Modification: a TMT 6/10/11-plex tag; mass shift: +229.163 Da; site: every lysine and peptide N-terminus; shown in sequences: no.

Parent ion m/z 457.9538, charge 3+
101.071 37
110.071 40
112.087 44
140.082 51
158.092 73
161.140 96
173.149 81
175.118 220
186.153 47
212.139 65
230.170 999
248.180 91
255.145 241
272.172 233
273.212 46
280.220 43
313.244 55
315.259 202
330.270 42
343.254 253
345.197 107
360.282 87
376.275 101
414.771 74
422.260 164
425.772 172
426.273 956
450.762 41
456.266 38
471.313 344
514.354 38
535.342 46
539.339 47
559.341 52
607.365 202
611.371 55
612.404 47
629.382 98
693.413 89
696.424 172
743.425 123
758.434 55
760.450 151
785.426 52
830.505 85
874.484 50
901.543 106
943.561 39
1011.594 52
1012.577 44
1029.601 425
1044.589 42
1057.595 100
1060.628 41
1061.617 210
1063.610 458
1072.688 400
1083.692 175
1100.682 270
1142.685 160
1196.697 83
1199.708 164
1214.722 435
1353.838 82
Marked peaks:
175.12: y1 +R
272.17: y2 +P
830.51: y5 +SNK
901.54: y6 +A
1029.60: y7 +Q
343.25: b1 +I
471.31: b2 +Q
629.38: b4 +AS
743.43: b5 +N
1100.68: b6 +K
158.09: y1-NH3
255.15: y2-NH3
612.40: y3-NH3
1011.59: y7-H2O
1012.58: y7-NH3
611.37: b4-H2O
315.26: a1
514.35: a3
1072.69: a6
559.34: internal SNK
101.07: Imm-Q
112.09: Imm-R-NH3
230.17: intact tag
Putative IDs:
  IQASNKPR: 99%
Modified residues: only the fixed ones; Chemical formula: C54[13C]8H108N16[15N]2O16; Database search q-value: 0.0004

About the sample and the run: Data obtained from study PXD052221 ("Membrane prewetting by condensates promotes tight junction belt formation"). The origin of the sample is Canis lupus familiaris. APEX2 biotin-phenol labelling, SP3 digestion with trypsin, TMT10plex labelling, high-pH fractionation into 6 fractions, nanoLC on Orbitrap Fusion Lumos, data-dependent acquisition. Proteolysis: trypsin. Analysis was carried out on Orbitrap Fusion Lumos.